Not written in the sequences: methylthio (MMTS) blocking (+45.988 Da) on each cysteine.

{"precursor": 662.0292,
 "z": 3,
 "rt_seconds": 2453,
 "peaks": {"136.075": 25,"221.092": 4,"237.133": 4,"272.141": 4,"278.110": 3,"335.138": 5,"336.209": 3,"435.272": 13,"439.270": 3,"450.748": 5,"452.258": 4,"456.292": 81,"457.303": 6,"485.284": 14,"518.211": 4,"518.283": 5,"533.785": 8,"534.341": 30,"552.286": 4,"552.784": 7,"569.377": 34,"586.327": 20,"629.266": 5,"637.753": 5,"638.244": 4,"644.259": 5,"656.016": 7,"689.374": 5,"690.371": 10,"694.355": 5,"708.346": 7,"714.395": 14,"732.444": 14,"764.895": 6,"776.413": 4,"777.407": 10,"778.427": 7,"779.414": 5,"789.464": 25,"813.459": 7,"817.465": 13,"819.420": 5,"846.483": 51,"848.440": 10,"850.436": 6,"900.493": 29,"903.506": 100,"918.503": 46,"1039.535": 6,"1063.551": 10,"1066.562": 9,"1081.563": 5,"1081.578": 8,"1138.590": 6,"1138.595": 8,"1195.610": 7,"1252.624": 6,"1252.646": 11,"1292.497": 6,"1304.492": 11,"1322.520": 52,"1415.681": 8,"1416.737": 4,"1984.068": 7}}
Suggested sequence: VVVHVPDATYGGGYIPLAR
Confidence: near certain
Alternatives: none close
Modified residues: none; Theoretical neutral mass: 1983.0578 Da; Precursor error: +4.0 ppm; Backbone bonds with an ion: 10 of 18; Stretches of unproven order: V1-H4, P6-A8, P16-R19
Peak assignments: [(456.292, "y4"), (569.377, "y5"), (732.444, "y6"), (789.464, "y7"), (846.483, "y8"), (903.506, "y9"), (452.258, "y9(2+)"), (1066.562, "y10"), (533.785, "y10(2+)"), (435.272, "b4"), (534.341, "b5"), (817.465, "b8"), (918.503, "b9"), (1081.563, "b10"), (1138.590, "b11"), (1195.610, "b12"), (1252.624, "b13"), (1415.681, "b14"), (708.346, "b14(2+)"), (764.895, "b15(2+)"), (439.270, "y4-NH3"), (900.493, "b9-H2O"), (450.748, "b9-H2O(2+)"), (1063.551, "b10-H2O"), (656.016, "parent-H2O(3+)"), (1984.068, "parent"), (221.092, "internal YG"), (237.133, "internal VH"), (278.110, "internal YGG"), (335.138, "internal YGGG"), (336.209, "internal VVH"), (136.075, "imm(Y)"), (457.303, "y4 iso1")]

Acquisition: The sample was prepared from Trypanosoma brucei. Recorded for this sample: genotype: PIH1D1 RNAi knockdown. Digestion was done with trypsin. Measurements were performed with TripleTOF 5600 as the instrument.